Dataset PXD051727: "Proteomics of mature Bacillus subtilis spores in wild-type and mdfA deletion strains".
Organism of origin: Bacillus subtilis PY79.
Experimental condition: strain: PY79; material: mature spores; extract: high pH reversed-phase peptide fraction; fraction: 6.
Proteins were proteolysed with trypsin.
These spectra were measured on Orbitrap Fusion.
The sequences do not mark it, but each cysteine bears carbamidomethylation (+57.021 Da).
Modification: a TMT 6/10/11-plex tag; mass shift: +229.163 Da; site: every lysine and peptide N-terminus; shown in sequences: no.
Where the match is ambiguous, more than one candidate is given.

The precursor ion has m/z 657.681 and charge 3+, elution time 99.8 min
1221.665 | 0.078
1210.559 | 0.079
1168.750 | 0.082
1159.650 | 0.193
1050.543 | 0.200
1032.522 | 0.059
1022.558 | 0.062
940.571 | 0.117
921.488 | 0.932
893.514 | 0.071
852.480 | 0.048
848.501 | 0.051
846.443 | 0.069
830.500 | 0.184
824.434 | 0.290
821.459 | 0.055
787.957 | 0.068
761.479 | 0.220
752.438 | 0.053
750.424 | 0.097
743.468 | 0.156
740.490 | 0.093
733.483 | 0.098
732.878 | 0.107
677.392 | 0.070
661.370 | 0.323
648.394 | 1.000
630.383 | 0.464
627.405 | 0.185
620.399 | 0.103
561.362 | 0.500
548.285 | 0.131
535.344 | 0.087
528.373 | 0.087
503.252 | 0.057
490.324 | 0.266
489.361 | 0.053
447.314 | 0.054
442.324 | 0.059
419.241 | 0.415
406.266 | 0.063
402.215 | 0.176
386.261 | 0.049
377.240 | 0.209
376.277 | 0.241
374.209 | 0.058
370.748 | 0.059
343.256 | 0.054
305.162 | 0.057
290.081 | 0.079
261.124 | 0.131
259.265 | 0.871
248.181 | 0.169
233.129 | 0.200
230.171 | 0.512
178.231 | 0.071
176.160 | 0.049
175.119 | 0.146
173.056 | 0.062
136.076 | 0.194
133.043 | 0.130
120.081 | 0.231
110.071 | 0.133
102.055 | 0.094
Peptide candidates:
1) FLASICEPYLEPFR - 99%
Chemical formula: C90[13C]4H140N19[15N]O24S | Theoretical neutral mass: 1970.0175 Da | Intensity explained: 66% | Cleavages seen: 11 of 13 | Source protein: Uncharacterized membrane protein YlmG (ylmG, O31729) | Protein positions: 41-54 | Precursor neutral mass: 1970.021 Da
Peak assignments: 175.12 = y1 +R | 419.24 = y3 +PF | 548.29 = y4 +E | 661.37 = y5 +L | 824.43 = y6 +Y | 921.49 = y7 +P | 1210.56 = y9 +CE | 377.24 = b1 +F | 490.32 = b2 +L | 561.36 = b3 +A | 648.39 = b4 +S | 761.48 = b5 +I | 1050.54 = b7 +CE | 305.16 = y2-17 | 402.22 = y3-17 | 630.38 = b4-18 | 743.47 = b5-18 | 620.40 = a4 | 733.48 = a5 | 1022.56 = a7 | 233.13 = internal PY-28 | 261.12 = internal PY | 290.08 = internal CE | 374.21 = internal PYL | 503.25 = internal EPYL | 102.06 = immonium E | 120.08 = immonium F | 133.04 = immonium C(cam) | 136.08 = immonium Y | 230.17 = whole tag